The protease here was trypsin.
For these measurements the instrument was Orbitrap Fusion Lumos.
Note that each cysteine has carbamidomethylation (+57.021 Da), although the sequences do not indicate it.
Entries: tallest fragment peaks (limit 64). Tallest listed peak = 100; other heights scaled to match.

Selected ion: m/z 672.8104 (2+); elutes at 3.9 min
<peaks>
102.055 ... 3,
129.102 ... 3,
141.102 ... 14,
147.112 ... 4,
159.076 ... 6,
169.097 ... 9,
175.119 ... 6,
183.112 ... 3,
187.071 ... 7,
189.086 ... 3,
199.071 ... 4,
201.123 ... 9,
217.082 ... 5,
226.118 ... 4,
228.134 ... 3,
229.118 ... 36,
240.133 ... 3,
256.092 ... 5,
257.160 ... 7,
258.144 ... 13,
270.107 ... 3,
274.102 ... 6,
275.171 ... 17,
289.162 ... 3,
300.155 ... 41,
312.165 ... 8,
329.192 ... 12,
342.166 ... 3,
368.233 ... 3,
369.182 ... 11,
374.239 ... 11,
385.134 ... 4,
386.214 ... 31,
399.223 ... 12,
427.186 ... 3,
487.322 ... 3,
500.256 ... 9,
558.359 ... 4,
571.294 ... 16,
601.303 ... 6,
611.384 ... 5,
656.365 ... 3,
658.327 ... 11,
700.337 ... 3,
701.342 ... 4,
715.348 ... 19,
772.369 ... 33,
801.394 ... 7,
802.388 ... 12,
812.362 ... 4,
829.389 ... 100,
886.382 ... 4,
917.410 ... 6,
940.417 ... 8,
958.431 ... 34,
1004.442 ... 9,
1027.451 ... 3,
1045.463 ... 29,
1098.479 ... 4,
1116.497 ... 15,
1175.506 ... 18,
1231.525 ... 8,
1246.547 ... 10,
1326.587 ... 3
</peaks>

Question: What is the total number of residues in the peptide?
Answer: Residues: 15.

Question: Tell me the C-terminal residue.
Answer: Arginine, symbol R.

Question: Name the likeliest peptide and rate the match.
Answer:
#1 LDASEGGGGTNPGGR [confident, 99%]

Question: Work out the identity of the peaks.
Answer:
829.389: y10
300.155: b3
229.118: b2
958.431: y11
772.369: y9
386.214: y4
1045.463: y12
715.348: y8
1116.497: y13
658.327: y7
500.256: y5
201.123: a2
1231.525: y14
940.417: y11-H2O
187.071: internal-DA
175.119: y1
601.303: y6
274.102: internal-DAS
159.076: internal-AS
217.082: internal-SE
256.092: internal-DAS-H2O
812.362: y10-NH3
199.071: internal-SE-H2O
102.055: immonium E
1027.451: y12-H2O
189.086: internal-SE-CO
289.162: y3

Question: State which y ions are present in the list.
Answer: y1, y3, y4, y5, y6, y7, y8, y9, y10, y11, y12, y13 and y14.

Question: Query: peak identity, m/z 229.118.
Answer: The identity of the m/z 229.118 peak is b2: the first 2 residues (LD), charge 1+.